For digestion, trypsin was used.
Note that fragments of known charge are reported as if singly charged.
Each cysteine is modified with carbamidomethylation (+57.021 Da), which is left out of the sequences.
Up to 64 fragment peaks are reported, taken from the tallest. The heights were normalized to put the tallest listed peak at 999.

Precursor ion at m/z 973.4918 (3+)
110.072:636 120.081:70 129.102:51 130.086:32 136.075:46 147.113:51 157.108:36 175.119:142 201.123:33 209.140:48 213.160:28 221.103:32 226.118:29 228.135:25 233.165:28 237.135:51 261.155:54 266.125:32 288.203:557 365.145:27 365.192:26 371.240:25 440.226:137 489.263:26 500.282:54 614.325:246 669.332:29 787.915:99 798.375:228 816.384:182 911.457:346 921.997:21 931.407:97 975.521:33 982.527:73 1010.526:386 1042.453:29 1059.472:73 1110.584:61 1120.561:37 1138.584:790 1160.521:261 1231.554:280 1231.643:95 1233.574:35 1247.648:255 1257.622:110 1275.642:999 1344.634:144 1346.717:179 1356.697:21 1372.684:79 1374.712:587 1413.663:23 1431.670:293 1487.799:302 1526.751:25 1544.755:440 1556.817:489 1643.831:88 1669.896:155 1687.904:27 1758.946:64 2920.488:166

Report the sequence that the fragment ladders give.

The precursor sits at m/z 973.4918 with charge 3+, so the neutral mass is 2917.454 Da.

In the y series, reading runs from the C-terminus and begins at water plus a proton (19.018):
y1 175.119: +156.101 = R
y2 288.203: +113.084 = L/I
y4 500.282: +212.079 = possibly D + P (order not shown)
y5 614.325: +114.043 = N
y7 816.384: +202.059 = possibly A + M, or D + S (order not shown)
y8 931.407: +115.023 = D
y9 1059.472: +128.065 = Q
y10 1160.521: +101.049 = T
y11 1231.554: +71.033 = A
y12 1344.634: +113.080 = L/I
y13 1431.670: +87.036 = S
y14 1544.755: +113.085 = L/I
y15 1643.831: +99.076 = V
The last y ion falls 1274.63 short of MH+, which corresponds to a gap of unknown composition

b series read N-terminus first; origin at a proton (1.007):
b(n) 440.226: +439.219 = a gap of unknown composition
b(n) 669.332: +229.106 = possibly Q + T (order not shown)
b(n) 798.375: +129.043 = E
b(n) 911.457: +113.082 = L/I
b(n) 1010.526: +99.069 = V
b(n) 1138.584: +128.058 = Q
b(n) 1275.642: +137.058 = H
b(n) 1374.712: +99.070 = V
b(n) 1487.799: +113.087 = L/I
b(n) 1687.904: +200.105 = possibly L/I + S, or T + V (order not shown)
b(n) 1758.946: +71.042 = A

Sequence with mass gaps: {439.219}{229.106}ELVQHVLSLATQD{202.059}N{212.079}LR. Each L may be isoleucine.

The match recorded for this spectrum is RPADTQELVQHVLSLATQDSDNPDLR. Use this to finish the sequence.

RPAD weighs 439.218, for the gap of 439.219.
TQ weighs 229.106, for the gap of 229.106.
SD weighs 202.059, for the gap of 202.059.
PD weighs 212.080, for the gap of 212.079.
Its calculated mass is 2917.453 Da, and the precursor gives 2917.454.

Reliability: 99%
Annotated peaks:
110.072 H immonium
157.108 y1-H2O
175.119 y1
201.123 LS internal
213.160 LV internal
228.135 VQ internal
237.135 b2-NH3
266.125 QH internal
288.203 y2
365.192 VQH internal
440.226 b4
500.282 y4
614.325 y5
669.332 b6
787.915 b14(2+)
798.375 b7
816.384 y7
911.457 b8
921.997 b17-NH3(2+)
931.407 y8
982.527 a9
1010.526 b9
1042.453 y9-NH3
1059.472 y9
1110.584 a10
1138.584 b10
1160.521 y10
1231.554 y11
1247.648 a11
1257.622 b11-H2O
1275.642 b11
1344.634 y12
1346.717 a12
1356.697 b12-H2O
1372.684 b25(2+)
1374.712 b12
1413.663 y13-H2O
1431.670 y13
1487.799 b13
1526.751 y14-H2O
1544.755 y14
1556.817 b14-H2O
1643.831 y15
1669.896 b15-H2O
1687.904 b15
1758.946 b16